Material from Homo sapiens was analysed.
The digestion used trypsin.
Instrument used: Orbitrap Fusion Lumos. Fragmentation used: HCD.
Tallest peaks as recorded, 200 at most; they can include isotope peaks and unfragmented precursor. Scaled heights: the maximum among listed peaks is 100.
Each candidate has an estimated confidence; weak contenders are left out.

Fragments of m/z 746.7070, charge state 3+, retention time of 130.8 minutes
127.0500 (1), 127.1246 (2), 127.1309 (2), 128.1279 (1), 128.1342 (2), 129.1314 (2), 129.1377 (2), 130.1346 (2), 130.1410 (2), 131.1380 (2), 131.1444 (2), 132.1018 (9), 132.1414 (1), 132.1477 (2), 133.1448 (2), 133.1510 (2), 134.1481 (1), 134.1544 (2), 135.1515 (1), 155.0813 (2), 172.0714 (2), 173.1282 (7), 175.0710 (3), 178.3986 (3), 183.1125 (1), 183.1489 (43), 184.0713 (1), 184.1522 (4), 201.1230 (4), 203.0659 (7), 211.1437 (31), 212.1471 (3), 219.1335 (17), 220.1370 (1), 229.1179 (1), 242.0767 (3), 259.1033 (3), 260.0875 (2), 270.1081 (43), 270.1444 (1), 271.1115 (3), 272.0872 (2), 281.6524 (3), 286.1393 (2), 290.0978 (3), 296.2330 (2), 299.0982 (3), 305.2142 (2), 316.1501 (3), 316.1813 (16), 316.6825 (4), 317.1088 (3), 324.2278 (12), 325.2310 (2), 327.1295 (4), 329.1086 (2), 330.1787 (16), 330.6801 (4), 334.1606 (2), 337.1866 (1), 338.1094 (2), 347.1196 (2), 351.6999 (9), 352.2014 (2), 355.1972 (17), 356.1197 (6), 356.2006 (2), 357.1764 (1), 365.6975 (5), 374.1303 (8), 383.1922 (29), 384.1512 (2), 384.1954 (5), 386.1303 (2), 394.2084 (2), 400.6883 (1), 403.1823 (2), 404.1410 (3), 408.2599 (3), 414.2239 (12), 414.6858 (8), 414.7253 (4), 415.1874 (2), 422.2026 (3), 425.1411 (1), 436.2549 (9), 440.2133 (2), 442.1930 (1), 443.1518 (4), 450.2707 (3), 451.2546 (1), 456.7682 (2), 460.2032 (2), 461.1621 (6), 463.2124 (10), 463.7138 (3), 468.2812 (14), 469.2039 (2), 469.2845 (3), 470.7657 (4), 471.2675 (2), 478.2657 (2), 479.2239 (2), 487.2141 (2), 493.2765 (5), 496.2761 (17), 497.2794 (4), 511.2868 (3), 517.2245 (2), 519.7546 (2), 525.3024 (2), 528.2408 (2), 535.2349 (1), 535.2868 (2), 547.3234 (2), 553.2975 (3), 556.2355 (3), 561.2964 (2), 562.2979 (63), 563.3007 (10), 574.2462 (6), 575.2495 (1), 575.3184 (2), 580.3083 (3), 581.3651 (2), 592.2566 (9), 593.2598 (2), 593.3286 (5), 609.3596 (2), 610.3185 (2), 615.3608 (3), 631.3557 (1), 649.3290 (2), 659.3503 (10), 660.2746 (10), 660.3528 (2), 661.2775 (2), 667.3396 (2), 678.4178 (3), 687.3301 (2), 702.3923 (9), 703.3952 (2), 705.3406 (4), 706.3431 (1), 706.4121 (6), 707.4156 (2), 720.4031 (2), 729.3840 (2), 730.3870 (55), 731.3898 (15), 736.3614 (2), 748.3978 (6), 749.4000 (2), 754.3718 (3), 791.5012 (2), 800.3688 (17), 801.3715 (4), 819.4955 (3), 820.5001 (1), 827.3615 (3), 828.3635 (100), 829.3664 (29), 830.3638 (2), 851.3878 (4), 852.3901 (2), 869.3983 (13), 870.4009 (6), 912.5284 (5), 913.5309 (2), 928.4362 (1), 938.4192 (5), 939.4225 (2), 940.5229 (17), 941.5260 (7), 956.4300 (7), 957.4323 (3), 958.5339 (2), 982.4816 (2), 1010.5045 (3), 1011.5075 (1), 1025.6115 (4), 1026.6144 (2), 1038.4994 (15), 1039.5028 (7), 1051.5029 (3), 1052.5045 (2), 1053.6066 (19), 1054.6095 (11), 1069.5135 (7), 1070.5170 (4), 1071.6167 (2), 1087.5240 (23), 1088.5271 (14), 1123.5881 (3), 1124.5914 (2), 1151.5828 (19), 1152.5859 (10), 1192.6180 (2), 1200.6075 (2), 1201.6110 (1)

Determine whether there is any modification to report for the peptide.
Yes, as follows: a TMTpro tag on the N-terminus and phosphorylation on S3.

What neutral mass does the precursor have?
Taking the proton mass 1.00728 off the m/z and then multiplying by 3 gives 2237.099 Da.

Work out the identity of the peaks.
ion	m/z
y2 +SI	219.1335
y3 +D	334.1606
y6 +GGS	535.2349
y7 +G	592.2566
y8 +L	705.3406
y12	1087.5240
y13 +L	1200.6075
b1 +(tmtpro)-M	436.2549
b2 +G	493.2765
b3 +S(ph)	660.2746
b5 +PA	828.3635
b7 +PL	1038.4994
b8 +L	1151.5828
y2-H2O	201.1230
y3-H2O	316.1501
y4-H2O	403.1823
y5-H2O	460.2032
y6-H2O	517.2245
y7-H2O	574.2462
y8-H2O	687.3301
y12-H2O	1069.5135
b3-H3PO4	562.2979
b4-H3PO4	659.3503
b5-H3PO4	730.3870
b7-H3PO4	940.5229
b8-H3PO4	1053.6066
a1	408.2599
a5	800.3688
a7	1010.5045
a8	1123.5881
internal PG	155.0813
internal GGG	172.0714
internal SD-CO	175.0710
internal PL-CO	183.1489
internal SD	203.0659
internal PL	211.1437
internal DL	229.1179
internal GSD-H2O	242.0767
internal GGGS	259.1033
internal GSD	260.0875
internal PGD	270.1081
internal SDS-H2O	272.0872
internal GDL	286.1393
internal SDS	290.0978
internal GGSD	317.1088
internal PLL	324.2278
internal GSDS	347.1196
internal LPGD	383.1922
internal PGDLL	496.2761
internal PGDLLG	553.2975
internal PLLPGD	593.3286
intact tag	305.2142
tag reporter	127.1246
tag reporter	127.1309
tag reporter	128.1279
tag reporter	128.1342
tag reporter	129.1314
tag reporter	129.1377
tag reporter	130.1346
tag reporter	130.1410
tag reporter	131.1380
tag reporter	131.1444
tag reporter	132.1414
tag reporter	132.1477
tag reporter	133.1448
tag reporter	133.1510
tag reporter	134.1481
tag reporter	134.1544
tag reporter	135.1515
internal PL-CO isotope	184.1522
internal PL isotope	212.1471
y2 isotope	220.1370
internal PGD isotope	271.1115
internal PLL isotope	325.2310
internal LPGD isotope	384.1954
internal PGDLL isotope	497.2794
b3-H3PO4 isotope	563.3007
y7-H2O isotope	575.2495
y7 isotope	593.2598
b4-H3PO4 isotope	660.3528
b3 isotope	661.2775
y8 isotope	706.3431
b5-H3PO4 isotope	731.3898
a5 isotope	801.3715
b5 isotope	829.3664
b5 2nd isotope	830.3638
b7-H3PO4 isotope	941.5260
a7 isotope	1011.5075
b7 isotope	1039.5028
b8-H3PO4 isotope	1054.6095
y12-H2O isotope	1070.5170
y12 isotope	1088.5271
a8 isotope	1124.5914
b8 isotope	1152.5859
y13 isotope	1201.6110

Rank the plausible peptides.
* (tmtpro)-MGS(ph)PAPLLPGDLLGGGSDSI [99%]

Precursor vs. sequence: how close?
Against the calculated m/z of 746.7065, the error is +0.7 ppm.

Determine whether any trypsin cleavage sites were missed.
Zero.

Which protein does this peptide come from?
Trinucleotide repeat-containing gene 6B protein (TNRC6B, Q9UPQ9), residues 1814 to 1833.

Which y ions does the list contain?
y2, y3, y6, y7, y8, y12 and y13.